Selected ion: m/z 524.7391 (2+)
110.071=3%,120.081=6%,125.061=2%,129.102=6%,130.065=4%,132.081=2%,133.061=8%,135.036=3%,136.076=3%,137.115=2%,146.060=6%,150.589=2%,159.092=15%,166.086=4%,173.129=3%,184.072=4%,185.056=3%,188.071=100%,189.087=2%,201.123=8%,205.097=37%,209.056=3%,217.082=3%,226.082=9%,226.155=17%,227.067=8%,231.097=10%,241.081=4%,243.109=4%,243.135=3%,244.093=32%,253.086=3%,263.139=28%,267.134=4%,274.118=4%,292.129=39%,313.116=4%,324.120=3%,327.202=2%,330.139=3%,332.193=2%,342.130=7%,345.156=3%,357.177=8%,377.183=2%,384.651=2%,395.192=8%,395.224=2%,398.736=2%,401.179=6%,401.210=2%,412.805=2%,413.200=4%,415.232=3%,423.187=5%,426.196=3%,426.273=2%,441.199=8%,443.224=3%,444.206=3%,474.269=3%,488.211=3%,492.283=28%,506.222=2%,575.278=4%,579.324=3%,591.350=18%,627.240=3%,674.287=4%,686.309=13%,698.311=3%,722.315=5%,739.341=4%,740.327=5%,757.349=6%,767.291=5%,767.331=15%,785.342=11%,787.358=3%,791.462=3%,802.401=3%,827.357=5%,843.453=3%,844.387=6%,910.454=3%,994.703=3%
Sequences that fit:
#1 DQISNQASW (confidence 0.99)
Theoretical neutral mass: 1047.4621 Da; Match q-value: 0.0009; From protein: SEC14 domain and spectrin repeat-containing protein 1 (SESTD1, Q86VW0); Order taken from the database: D1-Q2, N5-Q6
Peak annotations:
* 205.097 = y1
* 292.129 = y2
* 244.093 = b2
* 357.177 = b3
* 444.206 = b4
* 686.309 = b6
* 757.349 = b7
* 844.387 = b8
* 274.118 = y2-H2O
* 345.156 = y3-H2O
* 674.287 = y6-H2O
* 226.082 = b2-H2O
* 227.067 = b2-NH3
* 426.196 = b4-H2O
* 739.341 = b7-H2O
* 740.327 = b7-NH3
* 827.357 = b8-NH3
* 330.139 = internal-SNQ
* 401.179 = internal-SNQA
* 443.224 = internal-QISN
* 159.092 = immonium W

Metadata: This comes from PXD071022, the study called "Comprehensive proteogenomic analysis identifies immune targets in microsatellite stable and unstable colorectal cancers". The sample under study is from Homo sapiens. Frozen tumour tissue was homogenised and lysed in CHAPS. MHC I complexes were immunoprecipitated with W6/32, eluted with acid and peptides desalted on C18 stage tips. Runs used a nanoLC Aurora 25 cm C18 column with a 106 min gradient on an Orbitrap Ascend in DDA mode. The sample: material: primary tumor tissue (large intestine); clinical group: colorectal adenocarcinoma; extract: HLA class I peptides (W6/32 immunoprecipitation). Proteolytic digestion was not part of the sample preparation. Instrument | Orbitrap Ascend.